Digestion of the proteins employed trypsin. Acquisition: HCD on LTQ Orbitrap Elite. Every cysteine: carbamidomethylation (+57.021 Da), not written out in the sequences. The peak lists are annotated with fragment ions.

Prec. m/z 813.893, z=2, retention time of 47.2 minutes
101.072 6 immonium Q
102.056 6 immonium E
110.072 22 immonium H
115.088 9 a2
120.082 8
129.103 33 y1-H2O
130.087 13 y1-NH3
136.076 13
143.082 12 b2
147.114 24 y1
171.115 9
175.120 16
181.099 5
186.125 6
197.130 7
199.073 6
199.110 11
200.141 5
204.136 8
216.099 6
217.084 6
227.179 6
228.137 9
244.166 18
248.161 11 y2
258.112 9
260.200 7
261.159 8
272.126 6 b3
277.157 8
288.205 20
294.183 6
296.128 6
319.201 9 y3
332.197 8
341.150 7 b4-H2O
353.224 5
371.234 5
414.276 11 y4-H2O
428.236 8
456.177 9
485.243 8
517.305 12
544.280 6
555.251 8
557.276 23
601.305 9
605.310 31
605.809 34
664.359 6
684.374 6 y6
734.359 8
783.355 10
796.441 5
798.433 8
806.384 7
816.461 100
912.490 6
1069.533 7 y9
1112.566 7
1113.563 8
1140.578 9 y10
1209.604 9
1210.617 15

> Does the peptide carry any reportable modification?
Negative.

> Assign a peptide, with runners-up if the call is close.
AAESQAQQEHDIATK (prob. 0.99)

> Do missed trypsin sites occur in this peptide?
Zero.

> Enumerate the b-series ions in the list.
b2 and b3.

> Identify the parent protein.
Csh3p (CSH3, A0A1D8PLU5), residues 181 to 195.

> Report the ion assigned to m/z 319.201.
The peak at m/z 319.201 belongs to y3, i.e. the last 3 residues (ATK), charge 1+.